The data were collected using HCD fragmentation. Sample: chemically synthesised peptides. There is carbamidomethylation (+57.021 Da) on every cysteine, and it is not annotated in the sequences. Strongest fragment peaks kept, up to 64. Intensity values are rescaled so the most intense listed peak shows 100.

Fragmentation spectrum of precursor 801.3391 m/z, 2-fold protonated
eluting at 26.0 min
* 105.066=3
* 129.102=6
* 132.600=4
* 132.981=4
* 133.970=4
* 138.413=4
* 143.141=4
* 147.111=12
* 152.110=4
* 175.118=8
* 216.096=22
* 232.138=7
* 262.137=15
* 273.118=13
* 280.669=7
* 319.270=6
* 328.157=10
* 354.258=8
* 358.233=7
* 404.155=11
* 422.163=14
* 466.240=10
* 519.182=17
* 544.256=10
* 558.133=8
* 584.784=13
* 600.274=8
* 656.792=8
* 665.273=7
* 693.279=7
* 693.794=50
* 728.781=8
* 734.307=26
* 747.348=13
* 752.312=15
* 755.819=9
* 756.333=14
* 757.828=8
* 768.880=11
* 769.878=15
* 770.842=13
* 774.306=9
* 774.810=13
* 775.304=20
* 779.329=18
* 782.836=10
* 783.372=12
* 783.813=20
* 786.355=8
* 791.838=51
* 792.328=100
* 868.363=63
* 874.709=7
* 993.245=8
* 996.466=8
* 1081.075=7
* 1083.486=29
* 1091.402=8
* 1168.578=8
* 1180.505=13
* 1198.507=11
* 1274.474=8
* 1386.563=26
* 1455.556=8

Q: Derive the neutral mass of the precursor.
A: 1600.664 Da, which is the difference m/z − 1.00728 multiplied by 2.

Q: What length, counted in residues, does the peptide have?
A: Its length is 13 residues.

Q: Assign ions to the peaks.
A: 147.111: y1 +K, 262.137: y2 +D, 422.163: y3 +C, 868.363: y6 +PWY, 996.466: y7 +K, 1083.486: y8 +S, 1198.507: y9 +D, 665.273: y10++ +M, 1386.563: y11 +G, 693.794: y11++, 757.828: y12++ +Q, 216.096: b2 +SQ, 273.118: b3 +G, 404.155: b4 +M, 519.182: b5 +D, 734.307: b7 +SK, 1180.505: b10 +PWY, 1455.556: b12 +CD, 129.102: y1-H2O, 792.328: prec-H2O++

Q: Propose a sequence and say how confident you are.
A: SQGMDSKPWYCDK, probability 99%

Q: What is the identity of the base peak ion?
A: mz=792.328; ion=prec-H2O++; description=the whole peptide after loss of water

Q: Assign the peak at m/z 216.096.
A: Assignment for m/z 216.096: b2, i.e. the first 2 residues (SQ), charge 1+.

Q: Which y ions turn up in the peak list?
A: y1, y2, y3, y6, y7, y8, y9, y10, y11 and y12.